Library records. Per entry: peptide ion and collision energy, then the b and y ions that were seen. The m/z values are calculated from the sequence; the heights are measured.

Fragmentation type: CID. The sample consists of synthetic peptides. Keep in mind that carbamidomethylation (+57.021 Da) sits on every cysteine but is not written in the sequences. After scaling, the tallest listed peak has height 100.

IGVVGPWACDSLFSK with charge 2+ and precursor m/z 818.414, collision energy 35
| 270.181 | 7 | "b3",
| 369.250 | 7 | "b4",
| 381.213 | 5 | "y3",
| 426.271 | 8 | "b5",
| 494.297 | 2 | "y4",
| 581.329 | 10 | "y5",
| 605.782 | 15 | "y10++",
| 634.292 | 19 | "y11++",
| 683.827 | 58 | "y12++",
| 696.356 | 5 | "y6",
| 709.403 | 8 | "b7",
| 733.361 | 9 | "y13++",
| 761.872 | 4 | "y14++",
| 780.440 | 7 | "b8",
| 856.387 | 20 | "y7",
| 927.424 | 15 | "y8",
| 940.471 | 2 | "b9",
| 1055.498 | 8 | "b10",
| 1113.503 | 6 | "y9",
| 1210.556 | 69 | "y10",
| 1255.614 | 5 | "b12",
| 1267.578 | 100 | "y11",
| 1366.646 | 10 | "y12",
| 1402.682 | 6 | "b13",
| 1489.714 | 1 | "b14"

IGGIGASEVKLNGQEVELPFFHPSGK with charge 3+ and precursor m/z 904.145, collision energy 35
| 291.166 | 1 | "y3",
| 341.218 | 3 | "b4",
| 388.219 | 19 | "y4",
| 398.240 | 2 | "b5",
| 410.211 | 2 | "y7++",
| 456.761 | 2 | "b10++",
| 458.737 | 7 | "y8++",
| 469.277 | 4 | "b6",
| 513.303 | 1 | "b11++",
| 515.279 | 5 | "y9++",
| 525.278 | 8 | "y5",
| 556.309 | 1 | "b7",
| 570.325 | 2 | "b12++",
| 579.801 | 2 | "y10++",
| 629.335 | 9 | "y11++",
| 662.865 | 8 | "b14++",
| 672.346 | 12 | "y6",
| 685.352 | 9 | "b8",
| 693.856 | 6 | "y12++",
| 727.386 | 14 | "b15++",
| 776.920 | 16 | "b16++",
| 784.420 | 19 | "b9",
| 786.396 | 5 | "y14++",
| 819.415 | 15 | "y7",
| 841.441 | 30 | "b17++",
| 843.418 | 9 | "y15++",
| 912.515 | 3 | "b10",
| 916.468 | 100 | "y8",
| 946.510 | 6 | "b19++",
| 964.007 | 13 | "y17++",
| 1013.541 | 19 | "y18++",
| 1020.044 | 10 | "b20++",
| 1025.599 | 12 | "b11",
| 1029.552 | 37 | "y9",
| 1078.063 | 9 | "y19++",
| 1093.578 | 5 | "b21++",
| 1121.579 | 32 | "y20++",
| 1139.642 | 8 | "b12",
| 1157.097 | 15 | "y21++",
| 1158.594 | 41 | "y10",
| 1162.108 | 54 | "b22++",
| 1185.608 | 83 | "y22++",
| 1196.663 | 6 | "b13",
| 1210.634 | 8 | "b23++",
| 1242.150 | 8 | "y23++",
| 1254.150 | 6 | "b24++",
| 1257.663 | 10 | "y11",
| 1270.661 | 4 | "y24++",
| 1282.661 | 9 | "b25++",
| 1299.172 | 8 | "y25++",
| 1324.722 | 6 | "b14",
| 1386.705 | 11 | "y12",
| 1453.765 | 3 | "b15",
| 1552.833 | 3 | "b16",
| 1681.875 | 4 | "b17",
| 1794.960 | 5 | "b18"

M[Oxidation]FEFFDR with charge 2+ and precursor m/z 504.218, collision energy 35
| 175.119 | 11 | "y1",
| 290.146 | 17 | "y2",
| 295.111 | 44 | "b2",
| 424.154 | 50 | "b3",
| 437.214 | 43 | "y3",
| 571.222 | 12 | "b4",
| 584.283 | 92 | "y4",
| 713.325 | 100 | "y5",
| 718.291 | 5 | "b5",
| 833.317 | 8 | "b6",
| 860.394 | 13 | "y6"